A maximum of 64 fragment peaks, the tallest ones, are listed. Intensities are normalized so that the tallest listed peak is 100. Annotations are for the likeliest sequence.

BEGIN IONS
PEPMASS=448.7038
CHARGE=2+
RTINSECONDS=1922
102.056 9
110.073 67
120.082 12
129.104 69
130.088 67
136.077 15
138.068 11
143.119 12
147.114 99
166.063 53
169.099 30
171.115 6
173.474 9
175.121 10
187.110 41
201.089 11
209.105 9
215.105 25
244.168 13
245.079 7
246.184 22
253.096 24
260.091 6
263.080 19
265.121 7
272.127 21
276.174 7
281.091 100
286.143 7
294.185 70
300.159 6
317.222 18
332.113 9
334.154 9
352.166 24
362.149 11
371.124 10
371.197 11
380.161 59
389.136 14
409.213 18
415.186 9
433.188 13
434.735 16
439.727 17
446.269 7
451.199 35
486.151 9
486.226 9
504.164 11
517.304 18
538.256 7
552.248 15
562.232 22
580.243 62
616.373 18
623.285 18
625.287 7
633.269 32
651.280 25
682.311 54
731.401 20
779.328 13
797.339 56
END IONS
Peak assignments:
* 102.056 = immonium E
* 120.082 = immonium F
* 129.104 = y1-H2O
* 130.088 = y1-NH3
* 147.114 = y1
* 187.110 = a2
* 215.105 = b2
* 260.091 = internal DGS
* 272.127 = b3
* 276.174 = y2-H2O
* 294.185 = y2
* 332.113 = internal SED
* 389.136 = internal DGSE
* 409.213 = y3
* 538.256 = y4
* 625.287 = y5
* 682.311 = y6
* 779.328 = y7-H2O
* 797.339 = y7
Likeliest peptide: VDGSEDFK [99%]
Chemical formula: C38H57N9O16
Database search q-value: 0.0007
Neutral mass: 895.393 Da
Order taken from the database: none

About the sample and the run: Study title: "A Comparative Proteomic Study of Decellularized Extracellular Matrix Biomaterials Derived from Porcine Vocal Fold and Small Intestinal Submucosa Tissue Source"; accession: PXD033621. Sample organism: Sus scrofa. Vocal fold dECM made by NaCl lysis, nuclease and isopropanol washes, then cryomilling. Lysates run as a single stacking gel band, reduced with DTT, alkylated with iodoacetic acid, trypsin digested. Nano-LC C18 3 h gradient, Orbitrap Fusion, HCD top speed. Experimental condition: material: small intestinal submucosa; treatment: decellularized (commercial). Digestion of the proteins employed trypsin. The instrument used was Orbitrap Fusion.